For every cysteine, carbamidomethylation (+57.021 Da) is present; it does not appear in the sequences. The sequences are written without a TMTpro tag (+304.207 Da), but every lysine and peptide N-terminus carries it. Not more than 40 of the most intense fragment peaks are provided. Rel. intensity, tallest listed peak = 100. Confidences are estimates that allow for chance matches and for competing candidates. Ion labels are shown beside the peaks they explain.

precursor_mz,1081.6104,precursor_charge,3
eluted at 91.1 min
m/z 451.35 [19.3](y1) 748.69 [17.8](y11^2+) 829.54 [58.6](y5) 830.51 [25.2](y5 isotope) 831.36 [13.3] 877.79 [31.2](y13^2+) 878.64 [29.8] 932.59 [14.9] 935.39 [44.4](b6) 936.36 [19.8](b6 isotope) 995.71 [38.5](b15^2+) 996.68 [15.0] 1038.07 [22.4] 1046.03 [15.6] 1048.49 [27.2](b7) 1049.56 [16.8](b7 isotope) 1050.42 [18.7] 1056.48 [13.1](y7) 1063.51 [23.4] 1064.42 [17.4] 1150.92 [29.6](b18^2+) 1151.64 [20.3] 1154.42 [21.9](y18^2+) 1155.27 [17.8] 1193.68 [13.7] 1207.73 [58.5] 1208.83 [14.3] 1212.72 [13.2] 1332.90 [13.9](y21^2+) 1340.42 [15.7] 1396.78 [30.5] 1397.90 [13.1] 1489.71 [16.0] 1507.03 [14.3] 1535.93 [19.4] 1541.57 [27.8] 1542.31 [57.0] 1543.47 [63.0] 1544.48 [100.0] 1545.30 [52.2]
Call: GSEIEDLVLLDEESRPVNLPPALK isolated at M+1
How sure: very weak
Other candidates: GSEIEDLVLLDEESR[+0.9840]PVNLPPALK - very weak; GSEIEDLVLLDEESRPVN[+0.9840]LPPALK - very weak
Neutral mass: 3241.809 Da (M+1 peak)

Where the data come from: Sample origin: Homo sapiens. The sample: material: retina (macular punch inferior to fovea); mixed in multiplex: post-mortem interval 12 h and 18 h, 7 donors; fraction: high pH fraction 25% acetonitrile. The proteins were cleaved with trypsin. Fragmentation was carried out by CID, with Orbitrap Eclipse as the instrument. Fragment tolerance: 0.5 m/z.